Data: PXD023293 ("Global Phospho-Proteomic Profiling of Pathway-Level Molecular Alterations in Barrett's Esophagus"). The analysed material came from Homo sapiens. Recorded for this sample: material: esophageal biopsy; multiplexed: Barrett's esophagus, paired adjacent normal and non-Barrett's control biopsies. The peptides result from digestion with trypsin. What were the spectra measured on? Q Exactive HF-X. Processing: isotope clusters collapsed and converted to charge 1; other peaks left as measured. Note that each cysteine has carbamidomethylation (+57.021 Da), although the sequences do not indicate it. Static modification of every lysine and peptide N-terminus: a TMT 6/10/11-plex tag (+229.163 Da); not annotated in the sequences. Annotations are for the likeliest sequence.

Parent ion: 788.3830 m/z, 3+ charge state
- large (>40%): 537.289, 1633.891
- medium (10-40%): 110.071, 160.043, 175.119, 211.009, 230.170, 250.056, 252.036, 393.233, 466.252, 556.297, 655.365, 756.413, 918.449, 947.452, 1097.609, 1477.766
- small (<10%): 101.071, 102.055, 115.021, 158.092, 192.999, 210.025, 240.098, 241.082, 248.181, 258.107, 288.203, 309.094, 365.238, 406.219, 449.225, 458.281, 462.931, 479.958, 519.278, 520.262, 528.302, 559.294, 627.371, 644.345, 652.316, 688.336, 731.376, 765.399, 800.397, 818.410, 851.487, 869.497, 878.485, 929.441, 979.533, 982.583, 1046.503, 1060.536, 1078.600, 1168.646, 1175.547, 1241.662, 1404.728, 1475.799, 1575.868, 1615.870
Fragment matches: 175.12 (y1) | 559.29 (y4) | 688.34 (y5) | 918.45 (y7) | 1046.50 (y8) | 1175.55 (y9) | 458.28 (b2) | 644.35 (b4) | 731.38 (b5) | 818.41 (b6) | 947.45 (b7) | 1060.54 (b8) | 158.09 (y1-NH3) | 800.40 (b6-H2O) | 929.44 (b7-H2O) | 101.07 (Imm-Q) | 102.06 (Imm-E) | 230.17 (cleaved tag)
Proposed sequence: LDGESSELQEQMVEQQQR
Chance of being right: 0.99
Elemental formula: C93[13C]4H160N27[15N]O38S; Precursor error: -0.1 ppm; Explained intensity: 20%; Protein's organism: Homo sapiens; Order not shown by the fragments: L1-D2, G3-E4, M12-V13